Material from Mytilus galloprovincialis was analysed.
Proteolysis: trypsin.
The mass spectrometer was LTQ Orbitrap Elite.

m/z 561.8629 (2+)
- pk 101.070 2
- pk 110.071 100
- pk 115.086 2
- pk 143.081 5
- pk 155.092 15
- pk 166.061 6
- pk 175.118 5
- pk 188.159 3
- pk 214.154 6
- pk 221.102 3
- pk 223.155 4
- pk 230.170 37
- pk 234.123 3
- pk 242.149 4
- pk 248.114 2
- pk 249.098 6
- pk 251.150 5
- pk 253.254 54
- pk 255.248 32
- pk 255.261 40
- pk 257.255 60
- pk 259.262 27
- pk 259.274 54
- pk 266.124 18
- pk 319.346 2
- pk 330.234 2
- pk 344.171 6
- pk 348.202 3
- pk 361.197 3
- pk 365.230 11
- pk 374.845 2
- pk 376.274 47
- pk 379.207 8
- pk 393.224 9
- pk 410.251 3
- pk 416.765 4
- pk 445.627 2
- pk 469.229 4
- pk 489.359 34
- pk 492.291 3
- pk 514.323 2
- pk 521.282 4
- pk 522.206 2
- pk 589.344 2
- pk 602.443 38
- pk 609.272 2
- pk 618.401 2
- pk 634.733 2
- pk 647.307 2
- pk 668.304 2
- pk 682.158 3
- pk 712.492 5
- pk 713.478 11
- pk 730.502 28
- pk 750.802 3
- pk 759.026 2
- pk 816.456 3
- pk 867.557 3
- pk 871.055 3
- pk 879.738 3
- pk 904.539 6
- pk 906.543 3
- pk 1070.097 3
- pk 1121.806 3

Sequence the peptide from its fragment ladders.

The precursor m/z of 561.8629 at charge 2+ translates to a neutral mass of 1121.711 Da.

y series | from C-terminus | start H2O + H+ (19.018):
y1 376.274: +357.256 = K(+229.16)
y2 489.359: +113.085 = L/I
y3 602.443: +113.084 = L/I
y4 730.502: +128.059 = Q
y5 867.557: +137.055 = H
Going from the last y ion to the whole peptide (MH+): 255.16 = maybe R + V; order not shown

b series, reading in from the N-terminus, initial value a proton (1.007):
b2 143.081: +142.074 = perhaps A + A
b4 393.224: +250.143 = maybe H + L/I; order not shown
b5 521.282: +128.058 = Q
The whole peptide (MH+ - H2O) lies 583.43 above the last b ion, matching a stretch of undetermined residues

The complement of y 867.557 lies 113.09 from b 143.081: L/I

Putting the steps together: <142.074>LHQLLK[+229.1629]. This is not a full sequence. I and L are not distinguished.

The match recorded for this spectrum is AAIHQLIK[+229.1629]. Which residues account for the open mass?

142.074: AA, 142.074 by calculation
Total: 1121.712 Da calculated, 1121.711 Da from the precursor.

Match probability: 99%
Peak assignments: {"imm. H": 110.071, "y1": 376.274, "y3": 602.443, "cleaved tag": 230.170, "y2": 489.359, "y4": 730.502, "y4-17": 713.478, "a4": 365.230, "b4": 393.224, "int(IHQ)": 379.207, "y4-18": 712.492, "b2": 143.081, "b5": 521.282, "int(IHQL)": 492.291, "y5": 867.557, "a2": 115.086, "imm. Q": 101.070}